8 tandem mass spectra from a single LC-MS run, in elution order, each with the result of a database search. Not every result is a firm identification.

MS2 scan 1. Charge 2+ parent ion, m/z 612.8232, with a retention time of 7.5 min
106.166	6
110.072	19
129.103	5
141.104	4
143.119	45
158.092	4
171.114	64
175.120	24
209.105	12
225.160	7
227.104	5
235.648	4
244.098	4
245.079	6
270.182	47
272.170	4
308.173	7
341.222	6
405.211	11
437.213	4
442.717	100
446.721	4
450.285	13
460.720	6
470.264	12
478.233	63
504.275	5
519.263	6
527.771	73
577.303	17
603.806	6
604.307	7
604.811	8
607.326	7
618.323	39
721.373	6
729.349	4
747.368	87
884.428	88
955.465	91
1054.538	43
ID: AVVAHENVTER
Reliability: 99%
Alternative assignments: n/a
Share of listed intensity explained: 91%
Neutral mass: 1223.632 Da
Fragment annotation:
175.120: y1+
405.211: y3+
504.275: y4+
618.323: y5+
747.368: y6+
884.428: y7+
442.717: y7++
955.465: y8+
478.233: y8++
1054.538: y9+
527.771: y9++
577.303: y10++
171.114: b2+
270.182: b3+
341.222: b4+
607.326: b6+
721.373: b7+
158.092: y1-NH3+
729.349: y6-H2O+
519.263: y9-NH3++
143.119: a2+
604.307: precursor-NH3++
209.105: int AH
308.173: int VAH
110.072: H immonium
604.811: precursor-NH3++ isotope

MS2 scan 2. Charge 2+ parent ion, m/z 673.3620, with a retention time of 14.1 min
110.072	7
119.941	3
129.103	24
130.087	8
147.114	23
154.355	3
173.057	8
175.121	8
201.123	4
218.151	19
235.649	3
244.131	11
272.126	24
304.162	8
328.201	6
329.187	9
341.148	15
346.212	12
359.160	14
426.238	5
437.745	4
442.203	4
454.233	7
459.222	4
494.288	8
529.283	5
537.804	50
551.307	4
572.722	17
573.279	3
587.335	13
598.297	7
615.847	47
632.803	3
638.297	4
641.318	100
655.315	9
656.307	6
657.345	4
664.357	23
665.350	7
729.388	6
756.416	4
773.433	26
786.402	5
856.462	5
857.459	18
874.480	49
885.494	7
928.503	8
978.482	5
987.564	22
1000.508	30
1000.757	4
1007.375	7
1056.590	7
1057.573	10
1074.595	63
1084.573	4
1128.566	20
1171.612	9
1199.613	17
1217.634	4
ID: DGVSLTGRVDQAK
Reliability: 99%
Alternative assignments: n/a
Share of listed intensity explained: 71%
Neutral mass: 1344.709 Da
Fragment annotation:
147.114: y1+
218.151: y2+
346.212: y3+
773.433: y7+
874.480: y8+
437.745: y8++
987.564: y9+
494.288: y9++
1074.595: y10+
537.804: y10++
587.335: y11++
615.847: y12++
173.057: b2+
272.126: b3+
359.160: b4+
885.494: b9+
1000.508: b10+
1128.566: b11+
1199.613: b12+
129.103: y1-H2O+
130.087: y1-NH3+
201.123: y2-NH3+
328.201: y3-H2O+
329.187: y3-NH3+
756.416: y7-NH3+
856.462: y8-H2O+
857.459: y8-NH3+
1056.590: y10-H2O+
1057.573: y10-NH3+
529.283: y10-NH3++
341.148: b4-H2O+
454.233: b5-H2O+
244.131: a3+
1171.612: a12+
664.357: precursor-H2O++

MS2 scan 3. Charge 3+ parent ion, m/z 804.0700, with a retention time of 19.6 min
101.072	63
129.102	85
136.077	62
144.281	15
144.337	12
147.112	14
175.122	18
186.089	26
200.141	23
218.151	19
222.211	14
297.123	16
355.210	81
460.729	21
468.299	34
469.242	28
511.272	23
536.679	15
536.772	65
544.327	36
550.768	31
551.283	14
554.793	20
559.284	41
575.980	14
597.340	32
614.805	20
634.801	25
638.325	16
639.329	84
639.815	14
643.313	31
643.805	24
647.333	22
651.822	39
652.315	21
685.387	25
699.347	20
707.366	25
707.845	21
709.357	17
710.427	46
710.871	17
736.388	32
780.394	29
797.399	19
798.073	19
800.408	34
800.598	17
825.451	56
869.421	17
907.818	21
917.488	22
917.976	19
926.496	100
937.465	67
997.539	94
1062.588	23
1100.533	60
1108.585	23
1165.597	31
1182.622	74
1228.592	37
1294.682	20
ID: IM[+15.9949]IHQPSGGYQGQATDIEIHAK
Reliability: 99%
Alternative assignments: n/a
Share of listed intensity explained: 66%
Neutral mass: 2409.188 Da
Fragment annotation:
147.112: y1+
218.151: y2+
355.210: y3+
468.299: y4+
597.340: y5+
710.427: y6+
825.451: y7+
926.496: y8+
997.539: y9+
1182.622: y11+
511.272: b4+
639.329: b5+
736.388: b6+
937.465: b9+
469.242: b9++
1100.533: b10+
550.768: b10++
1228.592: b11+
614.805: b11++
643.313: b12++
129.102: y1-H2O+
200.141: y2-H2O+
1108.585: y10-NH3+
554.793: y10-NH3++
1165.597: y11-NH3+
647.333: y12-NH3++
460.729: b9-NH3++
634.801: b12-NH3++
798.073: precursor-H2O+++
186.089: int QG
101.072: Q immonium
136.077: Y immonium

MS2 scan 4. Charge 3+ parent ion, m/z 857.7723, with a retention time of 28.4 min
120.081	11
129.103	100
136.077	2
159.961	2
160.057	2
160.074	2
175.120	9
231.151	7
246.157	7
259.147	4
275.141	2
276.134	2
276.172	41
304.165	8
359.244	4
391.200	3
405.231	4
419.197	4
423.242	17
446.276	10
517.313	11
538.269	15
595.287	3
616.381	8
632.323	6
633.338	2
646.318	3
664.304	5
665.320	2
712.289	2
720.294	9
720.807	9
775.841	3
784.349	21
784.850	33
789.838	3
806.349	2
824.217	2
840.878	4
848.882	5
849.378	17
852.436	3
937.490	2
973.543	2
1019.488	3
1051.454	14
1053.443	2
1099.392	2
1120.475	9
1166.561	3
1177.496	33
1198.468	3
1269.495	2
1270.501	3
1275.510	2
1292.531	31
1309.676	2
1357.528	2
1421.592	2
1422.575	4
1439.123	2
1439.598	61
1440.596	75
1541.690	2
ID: KLSGEMLTLYGDPTQYKGDLEGR
Reliability: 90%
Alternative assignments: n/a
Share of listed intensity explained: 4%
Neutral mass: 2570.295 Da
Fragment annotation:
175.120: y1+
937.490: y8+
1166.561: y10+
632.323: y11++
646.318: b6+
973.543: b9+
136.077: Y immonium

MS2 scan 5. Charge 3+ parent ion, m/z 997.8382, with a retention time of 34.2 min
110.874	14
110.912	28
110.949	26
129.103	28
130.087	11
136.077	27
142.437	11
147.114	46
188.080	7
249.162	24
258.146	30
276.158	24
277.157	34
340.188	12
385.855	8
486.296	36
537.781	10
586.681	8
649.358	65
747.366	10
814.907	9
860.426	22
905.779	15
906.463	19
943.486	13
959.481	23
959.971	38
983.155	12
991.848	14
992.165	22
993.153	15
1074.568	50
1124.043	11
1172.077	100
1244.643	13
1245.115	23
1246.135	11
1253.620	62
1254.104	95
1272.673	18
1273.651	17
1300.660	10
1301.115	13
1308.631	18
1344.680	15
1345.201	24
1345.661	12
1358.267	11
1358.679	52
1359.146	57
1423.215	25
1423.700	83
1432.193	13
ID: YLVQELGRDPTPEEIAERMDYPLEK
Reliability: 90%
Alternative assignments: n/a
Share of listed intensity explained: 59%
Neutral mass: 2990.493 Da
Fragment annotation:
147.114: y1+
276.158: y2+
486.296: y4+
649.358: y5+
747.366: y12++
860.426: y14++
959.481: y16++
1308.631: y22++
943.486: y24+++
277.157: b2+
1074.568: b9+
537.781: b9++
1272.673: b11+
906.463: b16++
1172.077: b20++
1253.620: b21++
1358.679: b23++
1423.215: b24++
129.103: y1-H2O+
130.087: y1-NH3+
258.146: y2-H2O+
1245.115: b21-NH3++
249.162: a2+
991.848: precursor-H2O+++
992.165: precursor-NH3+++
340.188: int PLE
136.077: Y immonium

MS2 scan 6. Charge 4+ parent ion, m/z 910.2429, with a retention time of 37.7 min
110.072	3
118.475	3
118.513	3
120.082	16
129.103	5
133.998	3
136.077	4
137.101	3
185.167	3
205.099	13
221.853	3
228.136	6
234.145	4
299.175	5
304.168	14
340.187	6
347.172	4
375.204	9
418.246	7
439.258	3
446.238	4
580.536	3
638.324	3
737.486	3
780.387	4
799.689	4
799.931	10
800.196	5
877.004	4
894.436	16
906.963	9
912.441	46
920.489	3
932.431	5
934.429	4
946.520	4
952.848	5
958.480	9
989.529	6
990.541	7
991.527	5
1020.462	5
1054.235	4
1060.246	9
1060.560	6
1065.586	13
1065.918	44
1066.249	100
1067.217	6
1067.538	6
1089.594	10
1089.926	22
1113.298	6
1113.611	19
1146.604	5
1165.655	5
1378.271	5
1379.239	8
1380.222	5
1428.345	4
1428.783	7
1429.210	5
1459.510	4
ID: FGVAAPEIVTDATDKKIILVDHSDLAQSLENLSK
Reliability: 60%
Alternative assignments: n/a
Neutral mass: 3636.942 Da
Fragment annotation:
234.145: y2+
989.529: y9+
205.099: b2+
304.168: b3+
375.204: b4+
446.238: b5+
129.103: y1-H2O+
418.246: a5+
110.072: H immonium
120.082: F immonium

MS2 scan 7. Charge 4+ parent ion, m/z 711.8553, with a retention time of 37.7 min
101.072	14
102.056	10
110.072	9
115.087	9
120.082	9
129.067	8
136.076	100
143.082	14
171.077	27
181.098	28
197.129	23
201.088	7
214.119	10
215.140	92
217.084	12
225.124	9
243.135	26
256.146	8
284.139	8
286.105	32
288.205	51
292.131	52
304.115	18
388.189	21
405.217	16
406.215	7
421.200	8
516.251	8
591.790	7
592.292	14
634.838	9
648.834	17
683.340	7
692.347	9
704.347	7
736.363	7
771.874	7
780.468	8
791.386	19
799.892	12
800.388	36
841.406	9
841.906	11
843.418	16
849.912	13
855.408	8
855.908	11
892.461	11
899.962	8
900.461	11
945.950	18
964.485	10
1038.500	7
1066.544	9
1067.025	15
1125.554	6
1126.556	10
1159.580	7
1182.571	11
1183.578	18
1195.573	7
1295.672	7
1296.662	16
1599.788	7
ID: AAAELADAGFEIFDSYHRLDEKFTK
Reliability: 90%
Alternative assignments: n/a
Share of listed intensity explained: 23%
Neutral mass: 2843.392 Da
Fragment annotation:
843.418: y13++
899.962: y14++
964.485: y15++
692.347: y16+++
143.082: b2+
214.119: b3+
1159.580: b12+
115.087: a2+
405.217: int EKF
102.056: E immonium
110.072: H immonium
120.082: F immonium
136.076: Y immonium
900.461: y14++ isotope

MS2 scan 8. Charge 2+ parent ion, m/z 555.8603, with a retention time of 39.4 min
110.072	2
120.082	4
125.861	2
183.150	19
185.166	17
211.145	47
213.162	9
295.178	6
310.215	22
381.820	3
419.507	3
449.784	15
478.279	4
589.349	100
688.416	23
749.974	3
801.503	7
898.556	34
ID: LVPLVPLFGR
Reliability: 90%
Alternative assignments: n/a
Share of listed intensity explained: 95%
Neutral mass: 1109.706 Da
Fragment annotation:
589.349: y5+
295.178: y5++
688.416: y6+
801.503: y7+
898.556: y8+
449.784: y8++
213.162: b2+
310.215: b3+
185.166: a2+
183.150: int PL-CO
211.145: int PL
120.082: F immonium

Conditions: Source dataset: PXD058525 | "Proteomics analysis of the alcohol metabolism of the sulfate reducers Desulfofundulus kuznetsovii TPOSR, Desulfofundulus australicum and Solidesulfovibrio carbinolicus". Digestion was done with trypsin. Instrument used: Orbitrap Exploris 480. Fragmentation used: HCD.